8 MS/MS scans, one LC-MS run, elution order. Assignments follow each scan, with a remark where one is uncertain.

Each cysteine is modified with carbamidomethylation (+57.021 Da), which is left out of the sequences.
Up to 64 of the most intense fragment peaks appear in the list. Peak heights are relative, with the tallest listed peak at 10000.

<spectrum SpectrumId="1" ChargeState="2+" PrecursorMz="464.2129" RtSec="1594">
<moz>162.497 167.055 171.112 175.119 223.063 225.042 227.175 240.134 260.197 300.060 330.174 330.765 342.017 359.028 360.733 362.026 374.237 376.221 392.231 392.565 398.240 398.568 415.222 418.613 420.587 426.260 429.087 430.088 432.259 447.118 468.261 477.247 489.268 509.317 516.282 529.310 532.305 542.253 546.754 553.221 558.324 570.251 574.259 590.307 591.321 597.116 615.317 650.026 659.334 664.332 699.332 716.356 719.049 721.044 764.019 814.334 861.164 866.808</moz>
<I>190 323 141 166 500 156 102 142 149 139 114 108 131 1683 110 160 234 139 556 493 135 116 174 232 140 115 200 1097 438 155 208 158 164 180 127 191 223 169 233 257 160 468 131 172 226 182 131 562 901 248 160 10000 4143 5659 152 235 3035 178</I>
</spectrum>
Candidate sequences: {"IGS[+79.9663]TDNIK": "low, 50%", "IGS[+79.9663]TDNLK": "low, 50%"}
Annotation under the best match:
ion	m/z
b2	171.112
b3-H3PO4	240.134
y2	260.197
y6-H3PO4++	330.174
y3	374.237
prec-H3PO4++	415.222
y4	489.268
b6-H3PO4	570.251
y5	590.307
y6-H3PO4	659.334
y7-H3PO4	716.356
y7	814.334

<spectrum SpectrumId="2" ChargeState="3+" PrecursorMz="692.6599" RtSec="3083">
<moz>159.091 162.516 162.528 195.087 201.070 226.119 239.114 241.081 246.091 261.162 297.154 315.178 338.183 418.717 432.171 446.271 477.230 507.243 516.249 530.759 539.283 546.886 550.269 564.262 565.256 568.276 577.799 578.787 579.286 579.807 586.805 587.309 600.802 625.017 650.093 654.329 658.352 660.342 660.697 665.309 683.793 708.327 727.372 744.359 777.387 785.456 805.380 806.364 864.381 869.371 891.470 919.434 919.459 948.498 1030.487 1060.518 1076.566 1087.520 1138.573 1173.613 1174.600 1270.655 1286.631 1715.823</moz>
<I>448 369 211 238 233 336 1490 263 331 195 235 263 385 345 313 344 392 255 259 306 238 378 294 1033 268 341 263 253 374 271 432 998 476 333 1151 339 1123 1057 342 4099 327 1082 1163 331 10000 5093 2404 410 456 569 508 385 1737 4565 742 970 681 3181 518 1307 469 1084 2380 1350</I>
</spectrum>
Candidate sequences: {"THVTEAS[+79.9663]PPQGIITSSQDK": "very high, 98%"}
Formula: C84H139N24O35P; Calculated monoisotopic mass: 2074.9572 Da; Stretches of unproven order: T1-H2, T4-E5, A6-S7, S16-K19
Annotation:
ion	m/z
PQ internal	226.119
b2	239.114
b3	338.183
y4	477.230
b5-H2O	550.269
y5	564.262
b5	568.276
y11++	587.309
b12-H3PO4++	600.802
y6	665.309
b7-H3PO4	708.327
b8-H3PO4	805.380
y8	891.470
y17++	919.434
y9	948.498
b10-H3PO4	1030.487
y10	1076.566
b11-H3PO4	1087.520
y11	1173.613
y12	1270.655

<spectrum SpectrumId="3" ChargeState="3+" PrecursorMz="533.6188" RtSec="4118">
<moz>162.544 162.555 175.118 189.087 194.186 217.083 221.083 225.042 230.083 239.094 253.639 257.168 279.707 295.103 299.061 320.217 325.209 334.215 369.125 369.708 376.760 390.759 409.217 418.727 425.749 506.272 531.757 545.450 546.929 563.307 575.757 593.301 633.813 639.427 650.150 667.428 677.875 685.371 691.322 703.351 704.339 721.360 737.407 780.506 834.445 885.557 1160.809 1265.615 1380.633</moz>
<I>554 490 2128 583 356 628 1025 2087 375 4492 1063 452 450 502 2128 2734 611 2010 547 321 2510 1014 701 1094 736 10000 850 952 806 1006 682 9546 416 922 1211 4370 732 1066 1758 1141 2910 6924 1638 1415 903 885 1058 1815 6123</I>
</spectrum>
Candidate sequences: {"KRISS[+79.9663]LLQSPSFR": "low, 50%", "KRIS[+79.9663]SLLQSPSFR": "low, 45%"}
Annotation under the best match:
ion	m/z
y1	175.118
y4++	253.639
b6-H3PO4++	334.215
b7-H3PO4++	390.759
y3	409.217
y4	506.272
y5	593.301
b6-H3PO4	667.428
y6-H2O	703.351
y6-NH3	704.339
y6	721.360
b7-H3PO4	780.506
y7	834.445

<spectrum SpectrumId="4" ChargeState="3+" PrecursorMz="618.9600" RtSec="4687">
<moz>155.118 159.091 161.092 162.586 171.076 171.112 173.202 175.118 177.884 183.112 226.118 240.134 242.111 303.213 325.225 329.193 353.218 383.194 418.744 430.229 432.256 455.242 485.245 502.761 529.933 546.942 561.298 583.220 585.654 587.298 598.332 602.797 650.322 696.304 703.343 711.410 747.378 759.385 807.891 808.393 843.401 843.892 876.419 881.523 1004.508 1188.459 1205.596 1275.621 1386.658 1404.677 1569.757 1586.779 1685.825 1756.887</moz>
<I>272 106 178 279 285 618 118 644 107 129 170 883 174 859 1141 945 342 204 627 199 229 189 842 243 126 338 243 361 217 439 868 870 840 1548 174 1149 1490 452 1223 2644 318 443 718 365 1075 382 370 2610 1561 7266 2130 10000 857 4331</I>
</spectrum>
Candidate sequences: {"AVS[+79.9663]IEAAEKEWEEKR": "very high, 99%"}
Formula: C77H124N21O30P; Calculated monoisotopic mass: 1853.8561 Da; Stretches of unproven order: A1-V2, A7-E8
Annotation:
ion	m/z
immonium W	159.091
b2	171.112
y1	175.118
b3-H3PO4	240.134
y2	303.213
b4-H3PO4	353.218
y3	432.256
y7++	502.761
y4	561.298
y9++	602.797
y5	747.378
y12++	759.385
y6	876.419
y7	1004.508
y10	1275.621
y11-H2O	1386.658
y11	1404.677
y13-H3PO4	1586.779

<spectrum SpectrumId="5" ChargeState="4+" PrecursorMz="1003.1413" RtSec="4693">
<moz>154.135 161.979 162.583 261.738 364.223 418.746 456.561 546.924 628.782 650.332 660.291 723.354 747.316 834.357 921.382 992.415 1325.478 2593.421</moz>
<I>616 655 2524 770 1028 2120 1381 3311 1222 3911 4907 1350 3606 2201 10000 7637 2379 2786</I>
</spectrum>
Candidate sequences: no peptide assigned

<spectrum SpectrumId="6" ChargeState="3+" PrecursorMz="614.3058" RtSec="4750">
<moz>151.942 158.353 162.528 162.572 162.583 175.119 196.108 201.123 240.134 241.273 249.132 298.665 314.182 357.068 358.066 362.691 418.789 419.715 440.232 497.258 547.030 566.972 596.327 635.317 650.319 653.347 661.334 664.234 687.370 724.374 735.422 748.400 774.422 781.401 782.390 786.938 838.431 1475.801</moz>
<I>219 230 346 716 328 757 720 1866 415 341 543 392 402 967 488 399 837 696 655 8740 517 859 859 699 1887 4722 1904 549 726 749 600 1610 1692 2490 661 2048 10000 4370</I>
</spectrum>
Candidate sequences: {"TS[+79.9663]PPNSLLIGGAGVGGAHR": "high, 85%", "T[+79.9663]SPPNSLLIGGAGVGGAHR": "very low, 10%"}
Formula: C75H126N25O27P; Calculated monoisotopic mass: 1839.8993 Da; Stretches of unproven order: T1-S2, P4-S6, G16-H18
Annotation under the best match:
ion	m/z
y1	175.119
SL internal	201.123
y5++	249.132
y6++	298.665
y8++	362.691
y10++	419.715
y4	440.232
y5	497.258
y6	596.327
y7	653.347
b6	664.234
y8	724.374
y9	781.401
y17++	786.938
y10	838.431
y16	1475.801

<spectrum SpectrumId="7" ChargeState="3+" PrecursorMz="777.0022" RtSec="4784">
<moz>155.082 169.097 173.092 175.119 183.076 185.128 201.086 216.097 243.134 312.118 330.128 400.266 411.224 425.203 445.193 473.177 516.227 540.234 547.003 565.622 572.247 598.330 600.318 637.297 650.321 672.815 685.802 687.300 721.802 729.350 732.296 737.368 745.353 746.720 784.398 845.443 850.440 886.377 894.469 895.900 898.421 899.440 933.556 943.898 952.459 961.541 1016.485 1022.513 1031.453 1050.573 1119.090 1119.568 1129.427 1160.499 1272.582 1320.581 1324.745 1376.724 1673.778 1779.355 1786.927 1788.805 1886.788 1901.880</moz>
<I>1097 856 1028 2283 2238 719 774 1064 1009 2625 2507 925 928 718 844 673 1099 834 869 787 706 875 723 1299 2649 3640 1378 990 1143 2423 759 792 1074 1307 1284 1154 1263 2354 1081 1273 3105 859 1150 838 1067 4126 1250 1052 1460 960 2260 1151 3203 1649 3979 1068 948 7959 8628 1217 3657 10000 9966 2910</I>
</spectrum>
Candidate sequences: {"EAELDSELALESCGEES[+79.9663]PKR": "very high, 99%"}
Formula: C91H150N25O42PS; Calculated monoisotopic mass: 2327.9829 Da; Stretches of unproven order: E1-A2, S6-L8, A9-E11, S12-S17, P18-K19
Annotation:
ion	m/z
a2	173.092
y1	175.119
b2-H2O	183.076
LA internal	185.128
b2	201.086
EL internal	243.134
b3-H2O	312.118
b3	330.128
y3	400.266
b4-H2O	425.203
ELDS internal	445.193
y9-H3PO4++	516.227
b5-H2O	540.234
y5-H3PO4	598.330
y11-H3PO4++	637.297
y12-H3PO4++	672.815
y12++	721.802
y13-H3PO4++	729.350
y7-H3PO4	784.398
y15++	886.377
y16++	943.898
y9-H3PO4	1031.453
y9	1129.427
y10-H3PO4	1160.499
y15-H3PO4	1673.778
y16-H3PO4	1788.805
y16	1886.788
y17-H3PO4	1901.880

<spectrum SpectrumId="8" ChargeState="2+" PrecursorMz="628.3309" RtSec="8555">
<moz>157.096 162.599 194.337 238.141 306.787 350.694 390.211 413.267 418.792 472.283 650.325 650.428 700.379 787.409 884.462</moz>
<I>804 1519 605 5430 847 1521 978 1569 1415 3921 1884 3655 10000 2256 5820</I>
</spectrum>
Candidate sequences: {"[-17.0265]-QFLPSPMPISR": "high, 90%"}
Formula: C58H90N14O15S; Calculated monoisotopic mass: 1254.6431 Da; Stretches of unproven order: Q1-L3, P6-M7, P8-R11
Annotation:
ion	m/z
y6++	350.694
y4	472.283
y6	700.379
y7	787.409
y8	884.462

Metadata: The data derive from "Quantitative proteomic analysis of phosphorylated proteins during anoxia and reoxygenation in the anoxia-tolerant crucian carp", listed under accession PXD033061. The sample analysed here came from Carassius carassius. Sample conditions: material: brain; extract: phosphopeptides (TiO2 enrichment). Protease for the digest: trypsin. MS/MS acquired on Q Exactive.